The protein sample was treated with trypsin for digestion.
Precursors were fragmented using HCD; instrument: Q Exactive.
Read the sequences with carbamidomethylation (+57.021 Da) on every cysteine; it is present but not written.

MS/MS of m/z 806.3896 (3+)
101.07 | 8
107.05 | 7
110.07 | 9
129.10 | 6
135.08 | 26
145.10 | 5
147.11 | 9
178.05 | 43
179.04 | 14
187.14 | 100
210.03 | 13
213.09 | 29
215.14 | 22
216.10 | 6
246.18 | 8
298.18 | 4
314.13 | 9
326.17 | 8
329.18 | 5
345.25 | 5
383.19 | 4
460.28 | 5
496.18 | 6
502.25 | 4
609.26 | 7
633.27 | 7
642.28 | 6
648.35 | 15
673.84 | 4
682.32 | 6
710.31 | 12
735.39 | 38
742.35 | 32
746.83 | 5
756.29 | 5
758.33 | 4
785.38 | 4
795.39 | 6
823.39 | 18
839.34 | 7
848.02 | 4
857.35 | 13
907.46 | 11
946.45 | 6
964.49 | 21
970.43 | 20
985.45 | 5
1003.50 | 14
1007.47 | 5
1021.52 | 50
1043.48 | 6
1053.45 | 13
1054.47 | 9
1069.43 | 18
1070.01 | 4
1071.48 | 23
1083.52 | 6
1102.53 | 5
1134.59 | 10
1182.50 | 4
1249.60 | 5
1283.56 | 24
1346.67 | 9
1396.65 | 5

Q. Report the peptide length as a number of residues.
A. It has 23 residues.

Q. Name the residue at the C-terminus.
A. K = lysine.

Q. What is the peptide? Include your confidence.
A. TINEDHIM[Oxidation]TPDLGGTASSTDVVK [99%]

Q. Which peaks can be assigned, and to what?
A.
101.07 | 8 [?]
107.05 | 7 [?]
110.07 | 9 [imm H]
129.10 | 6 [y1-H2O]
135.08 | 26 [?]
145.10 | 5 [?]
147.11 | 9 [y1]
178.05 | 43 [?]
179.04 | 14 [?]
187.14 | 100 [a2]
210.03 | 13 [?]
213.09 | 29 [PD internal]
215.14 | 22 [b2]
216.10 | 6 [GGT internal]
246.18 | 8 [y2]
298.18 | 4 [?]
314.13 | 9 [TPD internal]
326.17 | 8 [PDL internal]
329.18 | 5 [b3]
345.25 | 5 [y3]
383.19 | 4 [PDLG internal]
460.28 | 5 [y4]
496.18 | 6 [NEDH internal]
502.25 | 4 [y11-H2O^2+]
609.26 | 7 [?]
633.27 | 7 [b11-H2O^2+]
642.28 | 6 [b11^2+]
648.35 | 15 [y6]
673.84 | 4 [y14^2+]
682.32 | 6 [a6]
710.31 | 12 [b6]
735.39 | 38 [y7]
742.35 | 32 [?]
746.83 | 5 [b14-H2O^2+]
756.29 | 5 [?]
758.33 | 4 [?]
785.38 | 4 [?]
795.39 | 6 [?]
823.39 | 18 [b7]
839.34 | 7 [?]
848.02 | 4 [?]
857.35 | 13 [?]
907.46 | 11 [y9]
946.45 | 6 [?]
964.49 | 21 [y10]
970.43 | 20 [b8]
985.45 | 5 [?]
1003.50 | 14 [y11-H2O]
1007.47 | 5 [?]
1021.52 | 50 [y11]
1043.48 | 6 [a9]
1053.45 | 13 [b9-H2O]
1054.47 | 9 [b9-NH3]
1069.43 | 18 [?]
1070.01 | 4 [?]
1071.48 | 23 [b9]
1083.52 | 6 [?]
1102.53 | 5 [?]
1134.59 | 10 [y12]
1182.50 | 4 [?]
1249.60 | 5 [?]
1283.56 | 24 [b11]
1346.67 | 9 [y14]
1396.65 | 5 [b12]

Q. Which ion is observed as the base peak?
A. m/z 187.14 is a2: the first 2 residues (TI), charge 1+, minus CO.

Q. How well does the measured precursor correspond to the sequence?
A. By calculation the m/z is 806.3882, which means an error of +1.7 ppm.

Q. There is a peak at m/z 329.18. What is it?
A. The peak at m/z 329.18 belongs to b3, i.e. the first 3 residues (TIN), charge 1+.